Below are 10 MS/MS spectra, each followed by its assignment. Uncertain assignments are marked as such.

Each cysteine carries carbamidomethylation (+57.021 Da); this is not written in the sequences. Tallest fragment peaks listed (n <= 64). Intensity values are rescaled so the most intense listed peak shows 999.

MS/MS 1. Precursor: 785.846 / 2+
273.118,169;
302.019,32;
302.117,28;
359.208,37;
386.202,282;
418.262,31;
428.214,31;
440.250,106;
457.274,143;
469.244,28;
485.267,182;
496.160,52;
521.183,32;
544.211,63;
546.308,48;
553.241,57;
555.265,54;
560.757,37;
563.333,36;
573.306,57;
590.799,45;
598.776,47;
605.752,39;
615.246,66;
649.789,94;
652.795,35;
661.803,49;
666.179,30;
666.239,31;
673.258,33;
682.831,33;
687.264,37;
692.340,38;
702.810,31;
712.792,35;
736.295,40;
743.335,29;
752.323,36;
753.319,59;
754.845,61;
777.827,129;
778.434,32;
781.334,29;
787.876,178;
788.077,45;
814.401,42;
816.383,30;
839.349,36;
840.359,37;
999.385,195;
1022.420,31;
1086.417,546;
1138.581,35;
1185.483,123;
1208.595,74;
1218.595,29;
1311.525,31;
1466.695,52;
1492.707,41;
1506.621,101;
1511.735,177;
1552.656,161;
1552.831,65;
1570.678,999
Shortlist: {"SGQLVSCSM(+15.99)DDTVR": 0.85}
Mods: oxidation on M9
Monoisotopic mass: 1569.6763 Da
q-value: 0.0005
Taxon: Rattus norvegicus
Order not fixed by the main ion series: S1-Q3, M9-R14
Fragment matches:
b3	273.118
b4	386.202
a5	457.274
b5	485.267
y11++	649.789
y6	752.323
y7	839.349
y7 M+1	840.359
y8	999.385
y9-CH4SO	1022.420
y9	1086.417
y10	1185.483
prec	1570.678

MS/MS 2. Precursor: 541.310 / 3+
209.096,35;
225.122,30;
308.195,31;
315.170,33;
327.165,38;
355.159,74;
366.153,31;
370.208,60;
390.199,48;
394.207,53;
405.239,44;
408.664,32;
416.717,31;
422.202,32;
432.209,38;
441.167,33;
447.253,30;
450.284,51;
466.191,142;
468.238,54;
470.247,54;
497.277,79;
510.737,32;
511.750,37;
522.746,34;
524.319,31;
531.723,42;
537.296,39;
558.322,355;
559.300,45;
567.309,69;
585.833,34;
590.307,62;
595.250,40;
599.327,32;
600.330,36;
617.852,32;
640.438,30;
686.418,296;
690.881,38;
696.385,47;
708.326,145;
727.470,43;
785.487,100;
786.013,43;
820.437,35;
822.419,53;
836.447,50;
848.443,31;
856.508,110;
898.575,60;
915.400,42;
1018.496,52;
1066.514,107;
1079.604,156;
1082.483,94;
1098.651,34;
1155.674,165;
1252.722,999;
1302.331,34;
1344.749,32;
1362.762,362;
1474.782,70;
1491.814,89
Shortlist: {"LQQPGAELVKPGASVK": 0.90}
Mods: none
Monoisotopic mass: 1620.9199 Da
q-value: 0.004
Order not fixed by the main ion series: L1-Q3, A6-E7, P11-K16
Fragment matches:
b2-NH3	225.122
int. PGAE	355.159
b3	370.208
y6	558.322
int. PGAELV	567.309
y7	686.418
y8	785.487
y9	898.575
y11	1098.651
y12	1155.674
y13	1252.722
y14-H2O	1362.762
y15-NH3	1491.814

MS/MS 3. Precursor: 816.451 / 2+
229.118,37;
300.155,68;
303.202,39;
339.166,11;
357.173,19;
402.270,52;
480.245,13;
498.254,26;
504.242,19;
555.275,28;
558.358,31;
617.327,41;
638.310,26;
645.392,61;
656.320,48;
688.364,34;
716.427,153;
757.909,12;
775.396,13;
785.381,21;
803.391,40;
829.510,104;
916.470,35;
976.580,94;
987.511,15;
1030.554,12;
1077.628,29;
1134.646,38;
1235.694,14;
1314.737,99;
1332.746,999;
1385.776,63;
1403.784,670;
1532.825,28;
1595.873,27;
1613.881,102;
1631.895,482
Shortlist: {"VEAPTGTFIASGVVVGK": 0.99}
Mods: none
Monoisotopic mass: 1630.8930 Da
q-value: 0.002
Taxon: Staphylococcus aureus
Order not fixed by the main ion series: G12-V13, V15-K17
Fragment matches:
b2	229.118
b3	300.155
y3	303.202
int. PTGT	357.173
y4	402.270
b5-H2O	480.245
b5	498.254
int. PTGTF	504.242
b6	555.275
y6	558.358
int. PTGTFI	617.327
b7-H2O	638.310
y7	645.392
b7	656.320
y8	716.427
y16-H2O++	757.909
a8	775.396
b8-H2O	785.381
b8	803.391
y9	829.510
b9	916.470
y10	976.580
b10	987.511
y11	1077.628
y12	1134.646
y13	1235.694
y14-H2O	1314.737
y14	1332.746
y15-H2O	1385.776
y15	1403.784
y16	1532.825
prec	1631.895

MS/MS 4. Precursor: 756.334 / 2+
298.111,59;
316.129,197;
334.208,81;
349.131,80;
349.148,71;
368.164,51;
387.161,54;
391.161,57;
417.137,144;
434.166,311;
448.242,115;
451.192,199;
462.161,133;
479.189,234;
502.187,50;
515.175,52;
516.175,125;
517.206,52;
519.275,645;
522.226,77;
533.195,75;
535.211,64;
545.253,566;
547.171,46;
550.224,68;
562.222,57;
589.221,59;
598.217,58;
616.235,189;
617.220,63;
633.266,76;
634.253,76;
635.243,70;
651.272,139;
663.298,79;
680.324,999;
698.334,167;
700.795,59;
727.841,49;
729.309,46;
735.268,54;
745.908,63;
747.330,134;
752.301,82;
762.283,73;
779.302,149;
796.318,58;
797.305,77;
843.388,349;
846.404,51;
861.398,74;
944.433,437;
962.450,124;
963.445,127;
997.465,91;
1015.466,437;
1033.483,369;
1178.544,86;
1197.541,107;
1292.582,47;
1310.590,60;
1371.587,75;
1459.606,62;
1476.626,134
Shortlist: {"SNNYATHYAESVK(+27.99)": 0.30, "SNNYATHYAES(+27.99)VK": 0.05}
The peaks do not settle the modification site.
Fragment matches (top candidate):
b3-H2O	298.111
b3	316.129
int. NYA	349.148
a4	451.192
b4-NH3	462.161
b4	479.189
a5	522.226
b5-NH3	533.195
b5	550.224
b6-H2O	633.266
b6-NH3	634.253
b6	651.272
prec-H2O++	747.330
y7-H2O	843.388
y7	861.398
y8-H2O	944.433
y8	962.450
y8 M+1	963.445
y9-H2O	1015.466
y9	1033.483
y10-H2O	1178.544
y11-H2O	1292.582
y11	1310.590

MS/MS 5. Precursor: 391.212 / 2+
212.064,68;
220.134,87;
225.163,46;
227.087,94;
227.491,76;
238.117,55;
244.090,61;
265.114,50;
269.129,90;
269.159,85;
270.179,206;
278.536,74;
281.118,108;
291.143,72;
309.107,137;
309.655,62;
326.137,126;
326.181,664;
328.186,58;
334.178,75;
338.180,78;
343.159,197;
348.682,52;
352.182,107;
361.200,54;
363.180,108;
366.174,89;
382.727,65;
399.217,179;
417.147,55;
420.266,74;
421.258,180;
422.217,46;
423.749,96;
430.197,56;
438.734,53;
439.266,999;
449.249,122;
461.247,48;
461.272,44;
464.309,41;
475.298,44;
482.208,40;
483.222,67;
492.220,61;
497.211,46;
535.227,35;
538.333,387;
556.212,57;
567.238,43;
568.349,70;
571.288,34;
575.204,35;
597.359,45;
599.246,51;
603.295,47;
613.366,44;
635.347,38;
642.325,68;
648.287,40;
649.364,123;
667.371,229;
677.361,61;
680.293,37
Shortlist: {"NEVIGIH": 0.95}
Mods: none
Monoisotopic mass: 780.4130 Da
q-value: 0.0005
Taxon: Staphylococcus aureus
Order not fixed by the main ion series: I6-H7
Fragment matches:
y4++	220.134
b2	244.090
y2	269.159
int. VIG	270.179
b3-NH3	326.137
y3	326.181
b3	343.159
y4	439.266
y5	538.333
y6-H2O	649.364
y6	667.371

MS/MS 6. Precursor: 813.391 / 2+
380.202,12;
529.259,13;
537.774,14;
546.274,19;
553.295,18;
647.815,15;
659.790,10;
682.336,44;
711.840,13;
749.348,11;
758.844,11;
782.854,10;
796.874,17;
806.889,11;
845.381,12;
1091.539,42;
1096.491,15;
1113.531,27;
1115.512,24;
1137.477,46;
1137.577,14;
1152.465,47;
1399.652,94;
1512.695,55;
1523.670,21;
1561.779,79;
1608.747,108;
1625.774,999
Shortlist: {"LNNM(+15.99)QDLVEDYKK": 0.90}
Mods: oxidation on M4
Monoisotopic mass: 1624.7767 Da
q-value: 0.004
Taxon: Homo sapiens
Order not fixed by the main ion series: N2-M4, Q5-L7, D10-K13
Fragment matches:
y4	553.295
y5	682.336
b7	845.381
y9	1137.577
y12	1512.695
prec	1625.774

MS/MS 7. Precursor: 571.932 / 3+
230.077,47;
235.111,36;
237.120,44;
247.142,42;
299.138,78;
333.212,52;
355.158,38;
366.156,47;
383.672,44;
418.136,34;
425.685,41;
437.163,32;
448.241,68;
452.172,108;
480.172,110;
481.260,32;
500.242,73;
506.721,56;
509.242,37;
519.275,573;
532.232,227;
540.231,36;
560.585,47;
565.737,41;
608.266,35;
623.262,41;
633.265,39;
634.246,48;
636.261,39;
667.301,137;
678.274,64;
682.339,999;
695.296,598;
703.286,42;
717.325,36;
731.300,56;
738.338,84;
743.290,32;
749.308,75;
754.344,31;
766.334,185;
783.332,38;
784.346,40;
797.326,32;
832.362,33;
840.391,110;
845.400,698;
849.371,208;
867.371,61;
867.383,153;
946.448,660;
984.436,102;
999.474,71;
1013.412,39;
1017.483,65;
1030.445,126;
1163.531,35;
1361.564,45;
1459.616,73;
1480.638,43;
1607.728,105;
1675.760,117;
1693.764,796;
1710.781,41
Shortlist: {"SKSDNYATYYADSVK picked at isotope +2": 0.99}
Mods: none
Monoisotopic mass: 1710.7737 Da
Taxon: Rattus norvegicus
Order not fixed by the main ion series: S1-N5, S13-V14
Fragment matches:
int. DN	230.077
y3	333.212
b7++	383.672
b8-NH3++	425.685
int. YADS	437.163
y4	448.241
int. SDNY	480.172
y9-H2O++	500.242
b9-H2O++	506.721
y9++	509.242
y5	519.275
b5	532.232
a6	667.301
b6-NH3	678.274
y6	682.339
b6	695.296
a7	738.338
b7-NH3	749.308
b7	766.334
b14++	783.332
y7	845.400
b8-H2O	849.371
b8	867.383
y8	946.448
y9-H2O	999.474
b9-NH3	1013.412
y9	1017.483
b9	1030.445
y10-NH3	1163.531
b12-H2O	1361.564
y14-NH3	1607.728

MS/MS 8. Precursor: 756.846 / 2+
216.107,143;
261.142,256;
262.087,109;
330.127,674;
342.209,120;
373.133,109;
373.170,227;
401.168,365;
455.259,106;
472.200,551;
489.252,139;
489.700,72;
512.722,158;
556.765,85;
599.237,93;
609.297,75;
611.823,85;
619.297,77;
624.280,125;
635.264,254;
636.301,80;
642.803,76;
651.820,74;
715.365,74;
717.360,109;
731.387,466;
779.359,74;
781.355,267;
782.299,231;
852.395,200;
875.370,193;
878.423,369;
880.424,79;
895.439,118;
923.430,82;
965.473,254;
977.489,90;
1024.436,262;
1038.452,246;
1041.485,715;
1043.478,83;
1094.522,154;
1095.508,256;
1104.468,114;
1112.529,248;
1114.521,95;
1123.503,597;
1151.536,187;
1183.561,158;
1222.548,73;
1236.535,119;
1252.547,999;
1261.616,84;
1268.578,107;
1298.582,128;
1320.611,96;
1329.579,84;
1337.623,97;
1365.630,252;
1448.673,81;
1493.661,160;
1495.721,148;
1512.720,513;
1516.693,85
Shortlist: {"DVDAAYM(+15.99)NKVELE": 0.99}
Mods: oxidation on M7
Monoisotopic mass: 1511.6814 Da
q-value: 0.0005
Order not fixed by the main ion series: D1-V2, N8-K9
Fragment matches:
y2	261.142
b3	330.127
int. NKV	342.209
a4	373.170
b4	401.168
b5	472.200
y4	489.252
b9++	512.722
y9++	556.765
b6	635.264
y6	731.387
b7	782.299
y7	878.423
y8-CH4SO	977.489
b9	1024.436
y8	1041.485
y9-H2O	1094.522
a10	1095.508
y9	1112.529
b10	1123.503
y10	1183.561
b11	1252.547
y11	1298.582
b12	1365.630

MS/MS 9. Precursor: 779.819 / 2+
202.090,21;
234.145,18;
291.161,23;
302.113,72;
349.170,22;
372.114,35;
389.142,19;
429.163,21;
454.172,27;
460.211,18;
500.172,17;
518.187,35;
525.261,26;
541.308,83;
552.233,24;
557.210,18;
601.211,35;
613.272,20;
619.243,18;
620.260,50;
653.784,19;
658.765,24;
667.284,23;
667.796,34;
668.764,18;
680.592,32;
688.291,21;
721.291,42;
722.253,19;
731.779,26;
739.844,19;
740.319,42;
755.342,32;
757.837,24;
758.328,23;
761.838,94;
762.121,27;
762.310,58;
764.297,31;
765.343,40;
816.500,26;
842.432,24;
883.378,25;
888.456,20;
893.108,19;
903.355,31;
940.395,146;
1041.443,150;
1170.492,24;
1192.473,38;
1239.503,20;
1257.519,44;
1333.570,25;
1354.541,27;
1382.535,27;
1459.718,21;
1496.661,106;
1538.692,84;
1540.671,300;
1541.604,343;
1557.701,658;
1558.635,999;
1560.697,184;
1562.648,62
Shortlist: {"WDSETGENDSFSGK": 0.90}
Mods: none
Monoisotopic mass: 1557.6219 Da
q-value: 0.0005
Taxon: Rattus norvegicus
Order not fixed by the main ion series: W1-D2, E7-D9, S10-F11, S12-K14
Fragment matches:
y3	291.161
b2	302.113
b3	389.142
b4-H2O	500.172
b4	518.187
y5	525.261
b5	619.243
y12-H2O++	620.260
y8	883.378
y9	940.395
y10	1041.443
y11	1170.492
y12-H2O	1239.503
y12	1257.519
y13-H2O	1354.541

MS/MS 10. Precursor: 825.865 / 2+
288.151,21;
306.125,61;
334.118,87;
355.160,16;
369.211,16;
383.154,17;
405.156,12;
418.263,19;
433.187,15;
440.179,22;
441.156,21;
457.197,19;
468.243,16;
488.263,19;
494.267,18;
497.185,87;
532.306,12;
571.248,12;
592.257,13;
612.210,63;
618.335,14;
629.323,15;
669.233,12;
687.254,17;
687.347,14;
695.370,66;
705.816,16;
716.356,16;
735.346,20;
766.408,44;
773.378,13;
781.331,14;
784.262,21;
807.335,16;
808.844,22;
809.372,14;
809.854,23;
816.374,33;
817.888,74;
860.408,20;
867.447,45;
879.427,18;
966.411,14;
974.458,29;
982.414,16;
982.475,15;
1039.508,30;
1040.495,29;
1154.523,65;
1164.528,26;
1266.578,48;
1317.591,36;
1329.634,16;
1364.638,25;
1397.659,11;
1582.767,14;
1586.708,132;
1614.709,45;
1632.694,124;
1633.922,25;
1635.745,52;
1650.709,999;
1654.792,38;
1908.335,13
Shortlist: {"M(+15.99)WYDGDTAYNSALK": 0.90}
Mods: oxidation on M1
Monoisotopic mass: 1649.7032 Da
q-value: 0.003
Order not fixed by the main ion series: M1-W2, S11-K14
Fragment matches:
a2	306.125
b2	334.118
y4	418.263
b3-CH4SO	433.187
b3	497.185
y5	532.306
b4	612.210
b5	669.233
y6	695.370
y7	766.408
b6	784.262
y8	867.447
y9	982.475
y10	1039.508
y11	1154.523
y12	1317.591
prec	1650.709

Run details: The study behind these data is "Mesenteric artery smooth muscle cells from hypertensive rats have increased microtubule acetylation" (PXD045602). The sample comes from Rattus norvegicus. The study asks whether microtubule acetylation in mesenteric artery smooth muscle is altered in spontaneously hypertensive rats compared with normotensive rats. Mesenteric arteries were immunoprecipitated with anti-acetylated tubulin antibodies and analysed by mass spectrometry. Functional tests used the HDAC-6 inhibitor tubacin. Cleavage enzyme: trypsin. The instrument used was timsTOF Pro. Fragment peaks have been charge-reduced to 1+ wherever their charge could be determined.